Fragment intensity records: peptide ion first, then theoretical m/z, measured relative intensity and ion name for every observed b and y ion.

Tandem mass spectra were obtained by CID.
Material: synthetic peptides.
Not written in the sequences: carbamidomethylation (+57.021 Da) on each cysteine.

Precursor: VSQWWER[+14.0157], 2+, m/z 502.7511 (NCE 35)
187.108 10 b2
189.135 26 y1
315.166 15 b3
318.177 20 y2
409.701 93 y5^2
453.217 29 y6^2
687.325 7 b5
690.336 100 y4
816.367 11 b6
818.394 39 y5
905.426 18 y6

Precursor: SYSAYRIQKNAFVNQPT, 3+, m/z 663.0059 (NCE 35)
217.118 7 y2
251.103 2 b2
338.135 1 b3
459.220 2 y4
549.291 3 b9^2
558.288 3 y5
572.235 3 b5
573.799 4 y10^2
606.312 6 b10^2
630.341 3 y11^2
641.831 11 b11^2
705.357 2 y6
708.391 1 y12^2
715.365 4 b12^2
728.336 3 b6
764.899 7 b13^2
789.923 4 y13^2
821.920 13 b14^2
825.442 2 y14^2
841.420 2 b7
868.958 27 y15^2
885.950 100 b15^2
890.437 2 y8
934.476 8 b16^2
969.479 4 b8

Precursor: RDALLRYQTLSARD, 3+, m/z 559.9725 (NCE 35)
272.135 16 b2
361.183 4 y3
363.224 28 b6^2
448.215 24 y4
456.257 20 b4
477.238 8 y8^2
508.785 12 b8^2
569.341 16 b5
611.831 12 y10^2
615.851 32 b10^2
659.367 48 b11^2
662.347 40 y6
668.373 20 y11^2
694.886 36 b12^2
703.891 100 y12^2
761.405 64 y13^2
772.936 12 b13^2
790.405 16 y7
953.469 20 y8

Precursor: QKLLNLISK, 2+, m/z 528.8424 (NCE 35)
234.145 29 y2
460.313 14 y4
574.356 29 y5
687.440 43 y6
800.524 100 y7
823.540 14 b7